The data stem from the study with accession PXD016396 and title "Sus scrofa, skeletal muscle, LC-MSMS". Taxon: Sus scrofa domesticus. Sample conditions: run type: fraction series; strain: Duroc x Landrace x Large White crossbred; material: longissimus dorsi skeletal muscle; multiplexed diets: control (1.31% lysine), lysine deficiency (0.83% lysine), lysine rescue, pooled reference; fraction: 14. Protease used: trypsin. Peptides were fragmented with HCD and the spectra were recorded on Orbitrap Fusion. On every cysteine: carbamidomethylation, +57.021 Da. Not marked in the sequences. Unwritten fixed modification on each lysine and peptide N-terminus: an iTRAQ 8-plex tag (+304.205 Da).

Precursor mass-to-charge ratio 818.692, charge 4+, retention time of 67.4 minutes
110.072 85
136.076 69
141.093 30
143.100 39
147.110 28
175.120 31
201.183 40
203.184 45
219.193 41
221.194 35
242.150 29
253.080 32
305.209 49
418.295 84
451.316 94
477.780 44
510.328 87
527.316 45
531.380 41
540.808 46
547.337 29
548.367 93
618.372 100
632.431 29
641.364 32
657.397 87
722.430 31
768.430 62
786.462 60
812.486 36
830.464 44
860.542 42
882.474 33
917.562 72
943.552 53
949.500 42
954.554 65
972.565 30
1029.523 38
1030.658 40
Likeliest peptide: GGPQSVIHVLADEVQHCQSILNSILPR
Est. probability: 0.60
Observed mass: 3270.739 Da
Labelled peaks: 110.072: Imm-H | 175.120: y1 | 540.808: b8++ | 812.486: y7 | 830.464: b6 | 943.552: b7